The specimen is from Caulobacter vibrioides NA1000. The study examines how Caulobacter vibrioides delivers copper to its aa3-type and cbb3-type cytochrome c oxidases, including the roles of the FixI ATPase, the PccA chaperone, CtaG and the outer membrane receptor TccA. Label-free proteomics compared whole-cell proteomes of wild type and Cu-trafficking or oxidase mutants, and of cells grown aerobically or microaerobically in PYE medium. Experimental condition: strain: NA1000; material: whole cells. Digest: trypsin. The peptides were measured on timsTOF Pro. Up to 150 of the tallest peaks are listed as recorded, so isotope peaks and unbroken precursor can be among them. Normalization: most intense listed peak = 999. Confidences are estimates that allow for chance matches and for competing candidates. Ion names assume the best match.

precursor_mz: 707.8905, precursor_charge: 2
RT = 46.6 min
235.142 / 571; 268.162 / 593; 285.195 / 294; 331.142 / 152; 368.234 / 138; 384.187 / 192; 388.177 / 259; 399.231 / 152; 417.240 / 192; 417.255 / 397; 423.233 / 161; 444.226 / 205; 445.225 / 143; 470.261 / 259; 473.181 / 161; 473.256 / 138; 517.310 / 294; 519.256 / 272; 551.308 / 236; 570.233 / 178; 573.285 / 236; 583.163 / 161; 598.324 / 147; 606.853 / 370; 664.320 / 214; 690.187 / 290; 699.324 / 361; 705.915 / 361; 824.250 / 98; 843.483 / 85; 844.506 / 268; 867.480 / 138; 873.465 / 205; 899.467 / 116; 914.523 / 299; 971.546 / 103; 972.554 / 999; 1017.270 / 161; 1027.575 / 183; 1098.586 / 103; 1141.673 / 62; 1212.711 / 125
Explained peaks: y3 +LER = 417.240 | y7 = 843.483 | y8 +A = 914.523 | y9 +G = 971.546 | y11 +GL = 1141.673 | y12 +A = 1212.711 | y12^2 = 606.853 | b4 = 331.142 | b5 +L = 444.226 | b10 = 899.467 | y3-18 = 399.231
Putative peptide: MAAGLGAEVVVLER [very high, 99%]
Monoisotopic mass: 1413.7650 Da
Mass error: +1.0 ppm
Intensity explained: 18%
Bond coverage: 8 of 13
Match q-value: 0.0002
Source protein: Alanine dehydrogenase (CCNA_03689, A0A0H3CC84)
Stretches of unproven order: M1-A2, E8-V10, L12-R14